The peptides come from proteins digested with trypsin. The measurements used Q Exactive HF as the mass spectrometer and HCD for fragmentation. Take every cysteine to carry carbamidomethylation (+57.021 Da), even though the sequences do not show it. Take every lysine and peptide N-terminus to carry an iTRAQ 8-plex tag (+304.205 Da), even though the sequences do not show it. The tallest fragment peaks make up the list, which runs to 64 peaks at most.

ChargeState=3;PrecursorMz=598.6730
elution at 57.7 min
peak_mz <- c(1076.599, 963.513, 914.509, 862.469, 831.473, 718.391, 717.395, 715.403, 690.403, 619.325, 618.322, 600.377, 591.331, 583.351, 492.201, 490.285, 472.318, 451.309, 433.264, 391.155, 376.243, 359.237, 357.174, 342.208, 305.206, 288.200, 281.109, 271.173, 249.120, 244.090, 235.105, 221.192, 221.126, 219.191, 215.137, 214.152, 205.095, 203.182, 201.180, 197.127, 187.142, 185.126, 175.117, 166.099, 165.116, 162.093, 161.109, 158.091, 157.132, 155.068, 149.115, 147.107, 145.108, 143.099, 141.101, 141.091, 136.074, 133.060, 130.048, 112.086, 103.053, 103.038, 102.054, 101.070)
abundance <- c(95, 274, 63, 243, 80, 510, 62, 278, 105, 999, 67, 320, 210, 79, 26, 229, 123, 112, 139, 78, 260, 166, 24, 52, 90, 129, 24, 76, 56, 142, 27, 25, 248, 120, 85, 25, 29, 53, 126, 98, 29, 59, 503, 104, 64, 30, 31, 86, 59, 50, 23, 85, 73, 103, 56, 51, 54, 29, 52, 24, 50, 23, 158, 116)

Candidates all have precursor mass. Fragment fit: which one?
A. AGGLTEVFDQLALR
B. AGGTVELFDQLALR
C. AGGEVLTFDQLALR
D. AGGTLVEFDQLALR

AGGEVLTFDQLALR, choice C.

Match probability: 99%
Matched peaks:
101.070 imm(Q)
102.054 imm(E)
112.086 imm(R-17)
157.132 int. LA-28
158.091 y1-17
175.117 y1
185.126 int. LA
187.142 int. LT-28
197.127 int. LT-18
215.137 int. LT
221.126 int. TF-28
244.090 int. DQ
249.120 int. TF
271.173 y2-17
288.200 y2
305.206 intact tag
342.208 y3-17
357.174 int. DQL
359.237 y3
376.243 b1
391.155 int. FDQ
433.264 b2
472.318 y4
490.285 b3
492.201 int. TFDQ
583.351 y5-17
591.331 a4
600.377 y5
619.325 b4
690.403 a5
715.403 y6
718.391 b5
831.473 b6
862.469 y7
914.509 b7-18
963.513 y8
1076.599 y9